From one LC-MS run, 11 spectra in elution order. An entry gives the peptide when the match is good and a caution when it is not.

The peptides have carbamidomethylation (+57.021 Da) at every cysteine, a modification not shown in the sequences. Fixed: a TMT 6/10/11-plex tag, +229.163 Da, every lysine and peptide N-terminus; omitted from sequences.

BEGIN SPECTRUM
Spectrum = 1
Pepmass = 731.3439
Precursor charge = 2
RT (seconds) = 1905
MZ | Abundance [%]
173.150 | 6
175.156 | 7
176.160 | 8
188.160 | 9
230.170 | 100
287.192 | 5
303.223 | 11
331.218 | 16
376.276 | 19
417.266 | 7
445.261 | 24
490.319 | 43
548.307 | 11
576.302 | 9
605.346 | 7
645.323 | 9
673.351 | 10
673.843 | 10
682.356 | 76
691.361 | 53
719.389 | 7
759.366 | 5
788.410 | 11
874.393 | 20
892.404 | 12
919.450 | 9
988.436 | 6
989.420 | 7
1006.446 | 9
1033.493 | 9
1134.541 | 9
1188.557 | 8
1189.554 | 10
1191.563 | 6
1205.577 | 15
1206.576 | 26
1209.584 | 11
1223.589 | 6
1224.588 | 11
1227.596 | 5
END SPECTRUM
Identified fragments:
y1 +K 376.28
y2 +N 490.32
y3 +D 605.35
y4 +N 719.39
b1 +T 331.22
b2 +N 445.26
b3 +M 576.30
y5-H3PO4 788.41
y6-H3PO4 919.45
y7-H3PO4 1033.49
b4-H3PO4 645.32
b5-H3PO4 759.37
b6-H3PO4 874.39
b7-H3PO4 988.44
a1 303.22
a2 417.27
a3 548.31
parent-H3PO4 2+ 682.36
whole tag 230.17
Assignment: TNMS[Phospho]NDNK, probability 99%
Explained intensity: 62%; Species: Plasmodium falciparum; Precursor neutral mass: 1460.673 Da

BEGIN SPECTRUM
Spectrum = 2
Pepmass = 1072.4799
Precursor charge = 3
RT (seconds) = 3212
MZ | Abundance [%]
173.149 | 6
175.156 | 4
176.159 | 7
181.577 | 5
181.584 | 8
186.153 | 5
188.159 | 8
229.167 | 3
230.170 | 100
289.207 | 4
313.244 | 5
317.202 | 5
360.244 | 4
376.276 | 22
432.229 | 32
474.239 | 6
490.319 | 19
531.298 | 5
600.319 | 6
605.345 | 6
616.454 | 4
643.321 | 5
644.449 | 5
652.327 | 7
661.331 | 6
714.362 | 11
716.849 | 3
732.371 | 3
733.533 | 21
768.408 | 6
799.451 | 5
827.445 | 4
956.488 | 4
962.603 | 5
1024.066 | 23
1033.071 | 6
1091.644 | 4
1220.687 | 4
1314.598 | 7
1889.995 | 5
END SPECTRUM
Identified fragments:
y1 +K 376.28
y2 +N 490.32
y3 +D 605.35
y4 +Y 768.41
b2 +GK 644.45
b8-H3PO4 2+ 652.33
b9-H3PO4 2+ 716.85
a2 616.45
whole tag 230.17
Assignment: GKSS[Phospho]NCNDETMDEQANQYDNK, probability 50%; else GKS[Phospho]SNCNDETMDEQANQYDNK, probability 30%; else GKSSNCNDET[Phospho]MDEQANQYDNK, probability 5%
Species: Plasmodium falciparum; Precursor neutral mass: 3214.418 Da

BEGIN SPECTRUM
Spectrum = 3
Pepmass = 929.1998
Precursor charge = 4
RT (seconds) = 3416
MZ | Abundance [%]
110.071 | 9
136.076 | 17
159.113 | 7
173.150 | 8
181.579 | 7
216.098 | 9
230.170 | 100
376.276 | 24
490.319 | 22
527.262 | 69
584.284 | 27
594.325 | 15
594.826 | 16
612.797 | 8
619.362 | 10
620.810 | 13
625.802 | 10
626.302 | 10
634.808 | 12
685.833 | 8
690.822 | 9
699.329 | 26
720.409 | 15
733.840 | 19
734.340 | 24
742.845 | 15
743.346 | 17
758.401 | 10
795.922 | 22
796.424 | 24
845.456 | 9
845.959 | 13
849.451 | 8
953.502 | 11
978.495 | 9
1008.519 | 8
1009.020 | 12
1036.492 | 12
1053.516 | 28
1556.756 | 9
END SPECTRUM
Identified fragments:
y1 +K 376.28
y2 +N 490.32
y3 +E 619.36
y4 +T 720.41
y5 +E 849.45
y6 +E 978.50
b7 1053.52
b7 2+ 527.26
b8 2+ +N 584.28
b9 2+ +T 634.81
b10 2+ +E 699.33
b11 2+ +S 742.85
y10-H3PO4 2+ 795.92
y11-H3PO4 2+ 845.46
b5-NH3 758.40
b7-NH3 1036.49
b9-H2O 2+ 625.80
b10-NH3 2+ 690.82
b11-H2O 2+ 733.84
internal NT 216.10
Y immonium 136.08
whole tag 230.17
b9-H2O 2+ 13C 626.30
b11-H2O 2+ 13C 734.34
b11 2+ 13C 743.35
y10-H3PO4 2+ 13C 796.42
y11-H3PO4 2+ 13C 845.96
Assignment: RNTSSYDNTESVQNTVGS[Phospho]EKEETENK, probability 95%
Explained intensity: 81%; Species: Plasmodium falciparum; Precursor neutral mass: 3712.770 Da

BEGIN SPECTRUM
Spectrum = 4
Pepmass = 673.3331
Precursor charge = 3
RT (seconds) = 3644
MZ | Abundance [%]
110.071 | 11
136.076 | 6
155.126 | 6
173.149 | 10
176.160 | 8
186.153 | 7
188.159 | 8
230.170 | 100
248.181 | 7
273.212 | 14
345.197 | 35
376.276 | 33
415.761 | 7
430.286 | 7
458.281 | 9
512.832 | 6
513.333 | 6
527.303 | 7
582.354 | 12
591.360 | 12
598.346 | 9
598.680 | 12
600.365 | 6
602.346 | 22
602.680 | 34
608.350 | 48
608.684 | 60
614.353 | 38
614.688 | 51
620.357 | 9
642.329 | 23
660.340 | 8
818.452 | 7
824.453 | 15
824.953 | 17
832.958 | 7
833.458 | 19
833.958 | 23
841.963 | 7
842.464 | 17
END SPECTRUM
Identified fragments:
y1 +K 376.28
y4 2+ +YQK 512.83
b1 +D 345.20
b2 +L 458.28
b4 +SD 660.34
b3-H2O 527.30
b4-H2O 642.33
a2 430.29
Y immonium 136.08
whole tag 230.17
y4 2+ 13C 513.33
Assignment: DLSDS[Phospho]S[Phospho]YQKK, probability 50%; else DLS[Phospho]DSS[Phospho]YQKK, probability 20%; else DLS[Phospho]DS[Phospho]SYQKK, probability 15%; else DLSDS[Phospho]SY[Phospho]QKK, probability 5%
Species: Plasmodium falciparum; Precursor neutral mass: 2016.977 Da

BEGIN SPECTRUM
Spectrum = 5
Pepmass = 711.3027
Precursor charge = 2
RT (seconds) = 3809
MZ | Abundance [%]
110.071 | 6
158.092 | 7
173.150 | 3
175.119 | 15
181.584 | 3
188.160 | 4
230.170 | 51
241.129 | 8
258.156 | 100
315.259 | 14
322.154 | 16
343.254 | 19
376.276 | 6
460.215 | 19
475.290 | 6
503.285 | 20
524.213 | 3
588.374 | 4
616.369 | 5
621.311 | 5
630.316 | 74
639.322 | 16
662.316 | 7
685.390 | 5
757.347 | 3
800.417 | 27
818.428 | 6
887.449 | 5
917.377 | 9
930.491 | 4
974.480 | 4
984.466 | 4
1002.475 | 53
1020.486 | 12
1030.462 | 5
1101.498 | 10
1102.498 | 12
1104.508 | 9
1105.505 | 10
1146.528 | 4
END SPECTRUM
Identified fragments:
y1 +R 175.12
y2 +M[Oxidation] 322.15
b1 +L 343.25
b2 +C 503.29
b3 +L 616.37
b5 +SD 818.43
y1-NH3 158.09
y2-CH4SO 258.16
b4-H2O 685.39
b5-H2O 800.42
b6-H3PO4 887.45
b7-H3PO4 1002.48
a1 315.26
a2 475.29
a3 588.37
parent-H3PO4 2+ 662.32
whole tag 230.17
Assignment: LCLSDS[Phospho]DM[Oxidation]R, probability 55%; else LCLS[Phospho]DSDM[Oxidation]R, probability 45%
Species: Plasmodium falciparum; Precursor neutral mass: 1420.591 Da

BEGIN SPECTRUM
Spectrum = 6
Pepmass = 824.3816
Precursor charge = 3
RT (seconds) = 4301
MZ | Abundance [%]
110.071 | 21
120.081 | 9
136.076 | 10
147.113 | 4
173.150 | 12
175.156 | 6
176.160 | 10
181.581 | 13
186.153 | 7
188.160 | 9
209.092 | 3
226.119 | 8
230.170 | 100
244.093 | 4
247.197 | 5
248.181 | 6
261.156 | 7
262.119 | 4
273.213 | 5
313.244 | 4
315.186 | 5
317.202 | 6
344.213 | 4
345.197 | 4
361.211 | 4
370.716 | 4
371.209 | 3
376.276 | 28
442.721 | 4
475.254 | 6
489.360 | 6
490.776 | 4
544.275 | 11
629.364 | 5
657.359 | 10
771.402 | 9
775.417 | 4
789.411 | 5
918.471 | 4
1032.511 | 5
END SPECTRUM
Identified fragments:
y1 +K 376.28
y2 +I 489.36
y6 1032.51
b1 +N 344.21
F immonium 120.08
Y immonium 136.08
whole tag 230.17
Assignment: NNNM[Oxidation]IDQYNSDS[Phospho]NFIK, probability 45%; else NNNM[Oxidation]IDQYNS[Phospho]DSNFIK, probability 30%; else NNNM[Oxidation]IDQY[Phospho]NSDSNFIK, probability 15%
Precursor neutral mass: 2470.123 Da

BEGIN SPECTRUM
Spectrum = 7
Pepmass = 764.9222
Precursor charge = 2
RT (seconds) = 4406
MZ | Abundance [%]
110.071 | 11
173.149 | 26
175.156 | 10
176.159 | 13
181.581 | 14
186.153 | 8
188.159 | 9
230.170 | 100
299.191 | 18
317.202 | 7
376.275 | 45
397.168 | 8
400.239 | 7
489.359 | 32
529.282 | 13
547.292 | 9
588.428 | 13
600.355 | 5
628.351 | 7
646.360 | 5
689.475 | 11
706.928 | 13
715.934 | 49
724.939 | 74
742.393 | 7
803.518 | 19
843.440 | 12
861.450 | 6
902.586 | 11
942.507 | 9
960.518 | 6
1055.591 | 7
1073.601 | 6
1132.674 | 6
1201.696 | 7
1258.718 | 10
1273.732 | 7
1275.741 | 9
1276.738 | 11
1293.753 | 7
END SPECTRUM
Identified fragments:
y1 +K 376.28
y2 +L 489.36
y3 +V 588.43
y4 +T 689.48
y5 +N 803.52
y6 +V 902.59
y8 +TE 1132.67
b1 +S[Phospho] 397.17
b2-H3PO4 400.24
b3-H3PO4 529.28
b4-H3PO4 628.35
b5-H3PO4 742.39
b6-H3PO4 843.44
b7-H3PO4 942.51
b8-H3PO4 1055.59
parent-H3PO4 2+ 715.93
whole tag 230.17
Assignment: S[Phospho]TEVNTVLK, probability 98%
Explained intensity: 55%; Species: Plasmodium falciparum; Precursor neutral mass: 1527.830 Da

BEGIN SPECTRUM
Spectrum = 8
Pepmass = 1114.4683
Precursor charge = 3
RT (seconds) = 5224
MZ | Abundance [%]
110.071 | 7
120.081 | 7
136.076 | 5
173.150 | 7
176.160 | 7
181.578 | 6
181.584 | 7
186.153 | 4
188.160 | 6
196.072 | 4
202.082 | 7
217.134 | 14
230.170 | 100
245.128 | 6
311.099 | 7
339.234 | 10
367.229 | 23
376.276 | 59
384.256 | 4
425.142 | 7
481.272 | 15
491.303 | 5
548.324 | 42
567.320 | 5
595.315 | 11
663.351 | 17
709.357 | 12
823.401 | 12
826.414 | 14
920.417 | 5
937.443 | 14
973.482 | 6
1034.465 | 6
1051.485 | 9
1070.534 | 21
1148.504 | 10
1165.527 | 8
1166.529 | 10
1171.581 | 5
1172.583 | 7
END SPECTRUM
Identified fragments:
y1 +K 376.28
y2 +D 491.30
y3 +G 548.32
y4 +D 663.35
y5 +Y 826.41
y6 +F 973.48
y7 +P 1070.53
y8 +T 1171.58
b1 +H 367.23
b2 +N 481.27
b3 +N 595.32
b4 +N 709.36
b5 +N 823.40
b6 +N 937.44
b7 +N 1051.49
b8 +N 1165.53
b6-NH3 920.42
b7-NH3 1034.47
b8-NH3 1148.50
a1 339.23
a3 567.32
internal NS 202.08
internal PF-CO 217.13
internal PF 245.13
H immonium 110.07
F immonium 120.08
Y immonium 136.08
whole tag 230.17
b8 13C 1166.53
y8 13C 1172.58
Assignment: HNNNNNNNS[Phospho]S[Phospho]GDNSNAITPFYDGDK, probability 35%; else HNNNNNNNSS[Phospho]GDNS[Phospho]NAITPFYDGDK, probability 30%; else HNNNNNNNS[Phospho]SGDNS[Phospho]NAITPFYDGDK, probability 25%
Species: Plasmodium falciparum; Precursor neutral mass: 3340.383 Da

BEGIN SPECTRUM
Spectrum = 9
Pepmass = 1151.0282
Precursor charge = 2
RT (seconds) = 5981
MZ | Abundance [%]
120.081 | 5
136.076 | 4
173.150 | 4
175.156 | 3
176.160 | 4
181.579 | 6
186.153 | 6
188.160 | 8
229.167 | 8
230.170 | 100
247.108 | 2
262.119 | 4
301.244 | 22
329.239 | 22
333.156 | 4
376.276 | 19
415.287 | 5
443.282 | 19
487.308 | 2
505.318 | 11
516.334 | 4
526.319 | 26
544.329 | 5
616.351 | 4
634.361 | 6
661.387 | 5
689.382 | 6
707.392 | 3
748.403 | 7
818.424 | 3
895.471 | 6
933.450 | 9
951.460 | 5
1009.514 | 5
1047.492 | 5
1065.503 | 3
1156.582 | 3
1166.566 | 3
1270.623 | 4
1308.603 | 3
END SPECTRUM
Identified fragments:
y1 +K 376.28
y2 +E 505.32
y3 +E 634.36
y4 +N 748.40
y5 +F 895.47
y6 +N 1009.51
y7 +F 1156.58
y8 +N 1270.62
b1 +V 329.24
b2 +N 443.28
y2-H2O 487.31
y3-H2O 616.35
b3-H3PO4 526.32
b4-H3PO4 689.38
b5-H3PO4 818.42
b6-H3PO4 933.45
b7-H3PO4 1047.49
b9-H3PO4 1308.60
a1 301.24
a2 415.29
internal NF 262.12
F immonium 120.08
Y immonium 136.08
whole tag 230.17
Assignment: VNT[Phospho]YEDNFNFNEEK, probability 99%
Explained intensity: 80%; Species: Plasmodium falciparum; Precursor neutral mass: 2300.042 Da

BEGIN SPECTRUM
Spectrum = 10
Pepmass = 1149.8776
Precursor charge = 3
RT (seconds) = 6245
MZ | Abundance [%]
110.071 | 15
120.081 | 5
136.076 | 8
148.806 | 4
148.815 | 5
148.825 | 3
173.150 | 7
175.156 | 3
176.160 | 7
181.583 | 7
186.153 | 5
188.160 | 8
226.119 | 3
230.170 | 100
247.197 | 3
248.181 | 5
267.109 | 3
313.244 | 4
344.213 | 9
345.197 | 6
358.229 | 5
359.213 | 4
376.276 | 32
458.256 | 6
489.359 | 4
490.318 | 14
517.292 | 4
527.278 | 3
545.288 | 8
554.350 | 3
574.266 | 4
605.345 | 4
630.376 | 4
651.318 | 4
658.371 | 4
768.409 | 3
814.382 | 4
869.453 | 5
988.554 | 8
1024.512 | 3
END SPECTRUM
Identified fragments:
y1 +K 376.28
y2 +N 490.32
y3 +D 605.35
y4 +Y 768.41
y5 +T 869.45
b1 +N 344.21
b2 +N 458.26
b3 +S 545.29
b4 +I 658.37
b3-H2O 527.28
a3 517.29
a4 630.38
Y immonium 136.08
whole tag 230.17
Assignment: NNSIS[Phospho]SESKENLDS[Phospho]IDNITYDNK, probability 20%; else NNSISS[Phospho]ESKENLDS[Phospho]IDNITYDNK, probability 15%; else NNSIS[Phospho]S[Phospho]ESKENLDSIDNITYDNK, probability 15%; else NNSIS[Phospho]SES[Phospho]KENLDSIDNITYDNK, probability 15%
Precursor neutral mass: 3446.611 Da

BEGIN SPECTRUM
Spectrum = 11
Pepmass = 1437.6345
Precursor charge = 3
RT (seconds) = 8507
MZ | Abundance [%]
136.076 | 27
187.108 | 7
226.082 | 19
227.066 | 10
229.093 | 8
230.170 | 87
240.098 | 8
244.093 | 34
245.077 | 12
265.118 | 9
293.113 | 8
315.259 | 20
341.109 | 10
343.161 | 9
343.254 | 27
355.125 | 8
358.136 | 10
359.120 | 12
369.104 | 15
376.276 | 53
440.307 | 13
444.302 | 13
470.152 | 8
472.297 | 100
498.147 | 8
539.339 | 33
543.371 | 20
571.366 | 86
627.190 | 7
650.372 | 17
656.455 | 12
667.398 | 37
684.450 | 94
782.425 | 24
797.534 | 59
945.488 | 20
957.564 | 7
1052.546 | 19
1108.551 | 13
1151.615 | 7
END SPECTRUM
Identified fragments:
y1 +K 376.28
y2 +Y 539.34
y3 +Q 667.40
y4 +D 782.43
y5 +Y 945.49
y6 +Y 1108.55
b1 +I 343.25
b2 +E 472.30
b3 +V 571.37
b4 +L 684.45
b5 +L 797.53
b6 +C 957.56
y3-NH3 650.37
a1 315.26
a2 444.30
a3 543.37
a4 656.46
internal NE-H2O 226.08
internal DE-H2O 227.07
internal NN 229.09
internal NE 244.09
internal DE 245.08
internal EY-CO 265.12
internal EY 293.11
internal NED-H2O 341.11
internal DVQ 343.16
internal NNE 358.14
internal NED 359.12
Y immonium 136.08
whole tag 230.17
Assignment: IEVLLCS[Phospho]DDEEYEQNEDVQDINNEYYDQYK, probability 80%; else IEVLLCSDDEEY[Phospho]EQNEDVQDINNEYYDQYK, probability 10%
Species: Plasmodium falciparum; Precursor neutral mass: 4309.882 Da

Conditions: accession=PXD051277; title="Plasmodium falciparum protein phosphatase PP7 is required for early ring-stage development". Sampled organism(s): Plasmodium falciparum 3D7. The study examines the role of the calcium-dependent phosphatase PP7 in asexual blood-stage Plasmodium falciparum using a rapamycin-inducible DiCre gene disruption line. Schizonts from vehicle (DMSO) and rapamycin-treated PP7-HA:loxP parasites (five replicates each) were pooled into one TMT10plex set for phosphoproteomics, so each run mixes both conditions. Saponin-lysed schizont pellets, urea lysis, LysC/trypsin digestion, TMT10plex labelling and pooling, SMOAC (TiO2 then Fe-NTA) phosphopeptide enrichment, basic reversed-phase fractionation; Orbitrap Eclipse with HCD MS2 or SPS-MS3 acquisition. The digestion used trypsin. MS instrument: Orbitrap Eclipse | fragmentation: HCD.